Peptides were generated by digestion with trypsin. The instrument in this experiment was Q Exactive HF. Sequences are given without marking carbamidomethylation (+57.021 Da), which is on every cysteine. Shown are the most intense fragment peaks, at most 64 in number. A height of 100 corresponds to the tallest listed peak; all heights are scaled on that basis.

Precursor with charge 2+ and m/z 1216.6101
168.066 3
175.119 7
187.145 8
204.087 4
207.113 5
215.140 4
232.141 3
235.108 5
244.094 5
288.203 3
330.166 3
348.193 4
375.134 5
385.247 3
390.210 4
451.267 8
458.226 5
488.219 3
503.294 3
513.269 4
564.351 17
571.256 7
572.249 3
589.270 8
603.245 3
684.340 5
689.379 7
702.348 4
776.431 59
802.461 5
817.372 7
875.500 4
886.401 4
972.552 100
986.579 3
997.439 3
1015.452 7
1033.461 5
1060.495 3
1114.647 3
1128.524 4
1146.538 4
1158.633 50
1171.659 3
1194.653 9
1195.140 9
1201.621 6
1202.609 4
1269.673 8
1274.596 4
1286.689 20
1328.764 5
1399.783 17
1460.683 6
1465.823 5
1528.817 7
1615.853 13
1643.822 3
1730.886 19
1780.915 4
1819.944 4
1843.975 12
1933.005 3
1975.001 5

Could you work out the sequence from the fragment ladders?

The precursor at m/z 1216.6101, charge 2+, has a neutral mass of 2431.206 Da.

y series (read from the C-terminus; start 19.018, water plus a proton):
y1 175.119: +156.101 = R
y2 288.203: +113.084 = L/I
y3 451.267: +163.064 = Y
y4 564.351: +113.084 = L/I
y6 776.431: +212.080 = perhaps D + P (order unknown)
y7 875.500: +99.069 = V
y8 972.552: +97.052 = P
y9 1158.633: +186.081 = W
y10 1286.689: +128.056 = Q
y11 1399.783: +113.094 = L/I
y12 1528.817: +129.034 = E
y13 1615.853: +87.036 = S
y14 1730.886: +115.033 = a gap consistent with D
y15 1843.975: +113.089 = L/I
y16 1975.001: +131.026 = M
Delta mass, final y ion to intact peptide (MH+): 457.21 = residues not identified by this step

Reading the b ions from the N-terminus, with a proton (1.007) as the start:
b2 215.140: +214.133 = perhaps L/I + T (order unknown)
b3 330.166: +115.026 = D
b4 458.226: +128.060 = Q
b5 589.270: +131.044 = M
b6 702.348: +113.078 = L/I
b7 817.372: +115.024 = a gap consistent with D
b9 1033.461: +216.089 = perhaps D + T, or E + S (order unknown)
b10 1146.538: +113.077 = L/I
b11 1274.596: +128.058 = Q
b12 1460.683: +186.087 = W

The steps fix <214.133>DQML<115.024>SELQWPV<212.080>LYLR, where a mass stands for residues that they leave open. L stands for leucine or isoleucine, which have the same mass.

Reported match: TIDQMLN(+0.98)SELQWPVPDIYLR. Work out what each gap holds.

Gap 214.133 -> TI (214.132)
Gap 115.024 -> N(+0.98) (115.027)
Gap 212.080 -> PD (212.080)
Its calculated mass is 2431.209 Da, and the precursor gives 2431.206.

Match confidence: 99%
Interpreted peaks: {"175.12": "y1+", "288.20": "y2+", "451.27": "y3+", "564.35": "y4+", "776.43": "y6+", "875.50": "y7+", "972.55": "y8+", "1158.63": "y9+", "1286.69": "y10+", "1399.78": "y11+", "1528.82": "y12+", "1615.85": "y13+", "1730.89": "y14+", "1843.98": "y15+", "1975.00": "y16+", "215.14": "b2+", "330.17": "b3+", "458.23": "b4+", "589.27": "b5+", "702.35": "b6+", "817.37": "b7+", "1033.46": "b9+", "1146.54": "b10+", "1274.60": "b11+", "1460.68": "b12+", "1269.67": "y10-NH3+", "571.26": "b5-H2O+", "684.34": "b6-H2O+", "886.40": "b8-H2O+", "1128.52": "b10-H2O+", "187.15": "a2+", "244.09": "DQ internal", "375.13": "DQM internal", "488.22": "IDQM internal"}